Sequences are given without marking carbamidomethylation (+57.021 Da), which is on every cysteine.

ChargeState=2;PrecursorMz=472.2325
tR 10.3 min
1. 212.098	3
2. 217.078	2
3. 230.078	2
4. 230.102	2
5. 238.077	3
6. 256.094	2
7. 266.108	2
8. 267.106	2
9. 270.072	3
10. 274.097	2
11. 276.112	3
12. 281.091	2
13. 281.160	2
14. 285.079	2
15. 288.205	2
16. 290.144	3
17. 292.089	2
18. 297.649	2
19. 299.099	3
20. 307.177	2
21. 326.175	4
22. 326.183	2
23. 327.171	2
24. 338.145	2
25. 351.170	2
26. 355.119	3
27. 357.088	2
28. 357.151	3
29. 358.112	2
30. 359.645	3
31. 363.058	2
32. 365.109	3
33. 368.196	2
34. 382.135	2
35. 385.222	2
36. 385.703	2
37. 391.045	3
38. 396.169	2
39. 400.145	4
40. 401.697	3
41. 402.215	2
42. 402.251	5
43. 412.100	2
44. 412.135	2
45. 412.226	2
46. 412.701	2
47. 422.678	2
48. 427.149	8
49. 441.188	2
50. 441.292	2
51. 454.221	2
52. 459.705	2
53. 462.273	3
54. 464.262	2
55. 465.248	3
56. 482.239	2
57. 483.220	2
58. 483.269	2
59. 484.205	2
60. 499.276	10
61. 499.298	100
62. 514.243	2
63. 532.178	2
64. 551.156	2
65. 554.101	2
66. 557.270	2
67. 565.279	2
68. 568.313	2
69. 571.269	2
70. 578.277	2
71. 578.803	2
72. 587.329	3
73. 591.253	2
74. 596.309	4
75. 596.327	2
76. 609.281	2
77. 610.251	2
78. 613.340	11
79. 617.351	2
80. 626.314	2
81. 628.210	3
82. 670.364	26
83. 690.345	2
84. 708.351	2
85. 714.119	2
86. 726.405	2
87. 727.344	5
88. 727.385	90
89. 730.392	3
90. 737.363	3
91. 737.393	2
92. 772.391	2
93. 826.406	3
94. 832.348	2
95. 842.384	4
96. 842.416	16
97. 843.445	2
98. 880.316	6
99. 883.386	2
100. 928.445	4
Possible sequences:
1. TDGGNPNLR - confident
Modifications: none | Monoisotopic mass: 942.4519 Da | Precursor error: -1.5 ppm | Intensity explained: 57% | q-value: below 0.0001 | Protein's organism: Caulobacter vibrioides | Neutral mass: 942.450 Da
Fragment annotation: 217.078 (b2), 230.078 (int(DGG)), 256.094 (b3-H2O), 288.205 (y2), 307.177 (y5(2+)), 327.171 (y6-NH3(2+)), 385.222 (y3-NH3), 402.251 (y3), 412.701 (y8-H2O(2+)), 427.149 (b5-H2O), 499.298 (y4), 596.309 (y5-NH3), 613.340 (y5), 670.364 (y6), 727.385 (y7), 842.416 (y8)

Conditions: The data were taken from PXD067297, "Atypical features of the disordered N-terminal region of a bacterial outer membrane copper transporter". Biological source: Caulobacter vibrioides NA1000. The sample was digested using trypsin. Mass spectrometer used: timsTOF Pro.